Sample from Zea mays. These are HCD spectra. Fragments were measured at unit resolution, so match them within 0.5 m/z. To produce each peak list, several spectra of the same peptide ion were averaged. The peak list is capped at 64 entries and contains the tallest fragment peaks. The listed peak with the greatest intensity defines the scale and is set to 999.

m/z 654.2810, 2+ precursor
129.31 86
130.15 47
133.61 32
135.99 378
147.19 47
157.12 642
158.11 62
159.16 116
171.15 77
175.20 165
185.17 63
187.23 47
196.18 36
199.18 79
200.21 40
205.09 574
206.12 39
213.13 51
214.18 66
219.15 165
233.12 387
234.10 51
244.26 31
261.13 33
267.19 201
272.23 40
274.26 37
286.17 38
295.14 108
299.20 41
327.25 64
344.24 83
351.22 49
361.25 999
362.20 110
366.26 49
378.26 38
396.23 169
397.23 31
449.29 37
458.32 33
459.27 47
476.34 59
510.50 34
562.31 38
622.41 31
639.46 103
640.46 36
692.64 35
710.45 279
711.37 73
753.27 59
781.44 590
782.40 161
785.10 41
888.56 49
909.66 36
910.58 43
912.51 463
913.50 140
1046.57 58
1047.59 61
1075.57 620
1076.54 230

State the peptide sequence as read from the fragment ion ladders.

For precursor m/z 654.2810 and charge 2+: neutral mass 1306.547 Da.

y ladder, read from the C-terminal end, beginning with water plus a proton (19.018):
y1 175.20: +156.18 = R
y2 361.25: +186.05 = W
y3 476.34: +115.09 = D
y4 639.46: +163.12 = Y
y5 710.45: +70.99 = A
y6 781.44: +70.99 = A
y7 912.51: +131.07 = M
y8 1075.57: +163.06 = Y
Interval from the last y ion to the full peptide (MH+): 231.98 = perhaps C + E, or M + T (order unknown)

Take a proton (1.007) as the start and read the b series from the N-terminus:
b2 233.12: +232.11 = perhaps C + E, or M + T (order unknown)
b3 396.23: +163.11 = Y

What the steps support is {232.11}YMAAYDWR; they leave the rest open.

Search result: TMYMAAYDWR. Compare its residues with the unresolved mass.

TM weighs 232.088, for the gap of 232.11.
The whole peptide comes to 1306.547 Da, against 1306.547 measured.

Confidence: very strong
Peak assignments: 175.20 is y(1), 361.25 is y(2), 476.34 is y(3), 639.46 is y(4), 710.45 is y(5), 781.44 is y(6), 912.51 is y(7), 1075.57 is y(8), 233.12 is b(2), 396.23 is b(3), 157.12 is y(1)-H2O, 344.24 is y(2)-NH3, 458.32 is y(3)-H2O, 459.27 is y(3)-NH3, 622.41 is y(4)-NH3, 378.26 is b(3)-H2O, 205.09 is a(2), 135.99 is imm(Y), 159.16 is imm(W), 362.20 is y(2) M+1, 397.23 is b(3) M+1, 640.46 is y(4) M+1, 711.37 is y(5) M+1, 782.40 is y(6) M+1, 913.50 is y(7) M+1, 1076.54 is y(8) M+1